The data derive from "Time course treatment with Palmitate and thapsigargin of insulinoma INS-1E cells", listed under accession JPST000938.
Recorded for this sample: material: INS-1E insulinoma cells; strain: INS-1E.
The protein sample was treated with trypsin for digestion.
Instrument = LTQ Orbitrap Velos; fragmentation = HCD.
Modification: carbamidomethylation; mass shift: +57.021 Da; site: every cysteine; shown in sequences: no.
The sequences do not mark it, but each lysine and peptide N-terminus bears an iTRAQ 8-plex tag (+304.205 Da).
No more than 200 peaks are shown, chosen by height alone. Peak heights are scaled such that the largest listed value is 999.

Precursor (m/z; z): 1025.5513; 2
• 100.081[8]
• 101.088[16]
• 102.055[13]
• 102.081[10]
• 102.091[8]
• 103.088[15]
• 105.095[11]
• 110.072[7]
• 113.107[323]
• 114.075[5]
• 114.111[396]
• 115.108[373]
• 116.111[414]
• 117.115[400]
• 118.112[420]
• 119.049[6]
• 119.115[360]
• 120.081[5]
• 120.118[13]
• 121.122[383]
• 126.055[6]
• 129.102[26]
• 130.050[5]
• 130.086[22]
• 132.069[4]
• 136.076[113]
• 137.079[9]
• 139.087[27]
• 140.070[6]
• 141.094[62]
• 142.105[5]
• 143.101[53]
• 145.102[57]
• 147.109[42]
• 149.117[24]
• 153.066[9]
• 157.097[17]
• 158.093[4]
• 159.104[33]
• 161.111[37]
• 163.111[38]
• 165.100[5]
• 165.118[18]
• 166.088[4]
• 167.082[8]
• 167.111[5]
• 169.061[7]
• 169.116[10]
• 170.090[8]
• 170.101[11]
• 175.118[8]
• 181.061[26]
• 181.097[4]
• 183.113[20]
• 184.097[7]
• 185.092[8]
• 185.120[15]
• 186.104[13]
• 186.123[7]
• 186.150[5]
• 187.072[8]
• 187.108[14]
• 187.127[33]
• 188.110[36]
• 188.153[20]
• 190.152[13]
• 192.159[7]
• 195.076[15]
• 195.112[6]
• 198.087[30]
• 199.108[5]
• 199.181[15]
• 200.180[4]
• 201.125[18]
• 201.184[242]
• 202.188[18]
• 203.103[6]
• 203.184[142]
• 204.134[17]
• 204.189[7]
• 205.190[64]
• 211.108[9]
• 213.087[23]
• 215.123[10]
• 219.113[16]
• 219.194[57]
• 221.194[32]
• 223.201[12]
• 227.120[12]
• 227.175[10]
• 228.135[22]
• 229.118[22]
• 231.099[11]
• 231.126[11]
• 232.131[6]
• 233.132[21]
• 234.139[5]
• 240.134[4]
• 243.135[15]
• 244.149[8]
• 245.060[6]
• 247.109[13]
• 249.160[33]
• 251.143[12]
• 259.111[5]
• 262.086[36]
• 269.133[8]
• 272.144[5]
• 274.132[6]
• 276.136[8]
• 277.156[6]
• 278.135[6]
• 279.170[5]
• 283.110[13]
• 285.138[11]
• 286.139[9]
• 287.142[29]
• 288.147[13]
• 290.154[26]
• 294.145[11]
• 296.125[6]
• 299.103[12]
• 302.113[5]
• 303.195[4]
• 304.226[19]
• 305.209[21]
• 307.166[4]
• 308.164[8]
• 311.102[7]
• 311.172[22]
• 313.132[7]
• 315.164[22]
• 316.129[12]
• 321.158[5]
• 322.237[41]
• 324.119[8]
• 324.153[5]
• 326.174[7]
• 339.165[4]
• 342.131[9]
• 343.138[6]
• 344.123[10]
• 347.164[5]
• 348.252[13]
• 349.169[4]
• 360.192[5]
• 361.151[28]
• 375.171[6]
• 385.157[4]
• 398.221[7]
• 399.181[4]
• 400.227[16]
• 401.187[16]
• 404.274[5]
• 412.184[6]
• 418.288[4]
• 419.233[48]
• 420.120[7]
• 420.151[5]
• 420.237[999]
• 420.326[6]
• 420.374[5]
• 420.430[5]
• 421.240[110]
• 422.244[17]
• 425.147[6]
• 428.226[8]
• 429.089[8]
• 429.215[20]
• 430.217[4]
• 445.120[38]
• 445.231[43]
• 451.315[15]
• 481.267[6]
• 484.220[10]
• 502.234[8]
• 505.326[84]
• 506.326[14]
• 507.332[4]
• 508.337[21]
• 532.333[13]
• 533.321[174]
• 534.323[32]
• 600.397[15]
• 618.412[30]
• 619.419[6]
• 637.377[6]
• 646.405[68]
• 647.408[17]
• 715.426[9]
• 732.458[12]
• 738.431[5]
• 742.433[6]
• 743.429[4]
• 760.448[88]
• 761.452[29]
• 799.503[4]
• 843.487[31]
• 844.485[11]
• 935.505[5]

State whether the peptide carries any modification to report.
Yes, list oxidation on M5.

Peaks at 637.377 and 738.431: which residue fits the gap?
Spacing 101.054 -> threonine (T), residue mass 101.048.

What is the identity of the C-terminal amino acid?
Lysine (K)

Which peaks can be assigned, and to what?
{"451.32": "y1", "508.34": "y2", "637.38": "y3", "738.43": "y4", "420.24": "b1", "533.32": "b2", "646.41": "b3", "760.45": "b4", "742.43": "b4-H2O", "843.49": "b5-CH4SO", "505.33": "a2", "618.41": "a3", "732.46": "a4", "169.06": "int. EG-H2O", "187.07": "int. EG", "199.18": "int. LL-CO", "203.10": "int. ET-CO", "213.09": "int. ET-H2O", "227.18": "int. LL", "228.14": "int. LN", "231.10": "int. ET", "243.14": "int. IE", "249.16": "int. YI-CO", "262.09": "int. NM(ox)", "277.16": "int. YI", "283.11": "int. M(ox)Y-CO", "311.10": "int. M(ox)Y", "375.17": "int. LNM(ox)", "425.15": "int. NM(ox)Y", "102.06": "imm. E", "136.08": "imm. Y", "305.21": "whole tag", "113.11": "reporter ion", "114.11": "reporter ion", "115.11": "reporter ion", "116.11": "reporter ion", "117.12": "reporter ion", "118.11": "reporter ion", "119.12": "reporter ion", "120.12": "reporter ion", "121.12": "reporter ion", "137.08": "imm. Y iso1", "506.33": "a2 iso1", "507.33": "a2 iso2", "534.32": "b2 iso1", "619.42": "a3 iso1", "647.41": "b3 iso1", "743.43": "b4-H2O iso1", "761.45": "b4 iso1", "844.49": "b5-CH4SO iso1"}

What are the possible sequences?
DLLNM(ox)YIETEGK
Chance of being right: 99%